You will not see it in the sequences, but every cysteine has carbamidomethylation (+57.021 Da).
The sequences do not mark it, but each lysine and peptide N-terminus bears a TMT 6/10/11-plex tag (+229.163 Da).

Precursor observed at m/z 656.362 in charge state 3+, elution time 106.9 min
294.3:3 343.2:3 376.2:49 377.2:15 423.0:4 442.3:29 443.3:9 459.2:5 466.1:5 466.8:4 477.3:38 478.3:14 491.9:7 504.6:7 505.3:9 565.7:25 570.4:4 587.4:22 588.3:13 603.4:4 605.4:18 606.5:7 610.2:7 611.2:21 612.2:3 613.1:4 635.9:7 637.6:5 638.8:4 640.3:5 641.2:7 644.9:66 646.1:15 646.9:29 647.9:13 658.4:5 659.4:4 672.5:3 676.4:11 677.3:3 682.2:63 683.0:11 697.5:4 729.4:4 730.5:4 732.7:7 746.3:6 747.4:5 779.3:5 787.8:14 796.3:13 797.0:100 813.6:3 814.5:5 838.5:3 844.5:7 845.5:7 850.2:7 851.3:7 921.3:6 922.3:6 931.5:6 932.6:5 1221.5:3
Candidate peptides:
1. IVPASFSCEAAQTK [99%]
PTMs: only the fixed ones
Share of listed intensity explained: 43%
Cleavages seen: 10 of 13
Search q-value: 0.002
Fragment matches: [(343.2, "b1"), (376.2, "y1"), (377.2, "y1 13C"), (442.3, "b2"), (443.3, "b2 13C"), (477.3, "y2"), (478.3, "y2 13C"), (587.4, "y3-H2O"), (605.4, "y3"), (606.5, "y3 13C"), (611.2, "b9²⁺"), (635.9, "y9²⁺"), (658.4, "y4-H2O"), (676.4, "y4"), (677.3, "y4 13C"), (682.2, "b11²⁺"), (697.5, "b5"), (729.4, "y5-H2O"), (796.3, "b13²⁺"), (844.5, "b6"), (931.5, "b7")]

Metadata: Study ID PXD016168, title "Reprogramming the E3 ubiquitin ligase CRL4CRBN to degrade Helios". Material from Homo sapiens was analysed. Experimental condition: run type: fraction series; strain: Jurkat; material: cells; health: T-cell acute lymphoblastic leukemia cell line; time: 4 hours; tmt channels: vehicle (DMSO) x3, ALV1 1 µM, ALV2 1 µM; fraction: 2. Protein digestion was performed with trypsin. Recorded with CID fragmentation (instrument: Orbitrap Fusion Lumos). The fragment scans are low resolution (about ±0.5 m/z).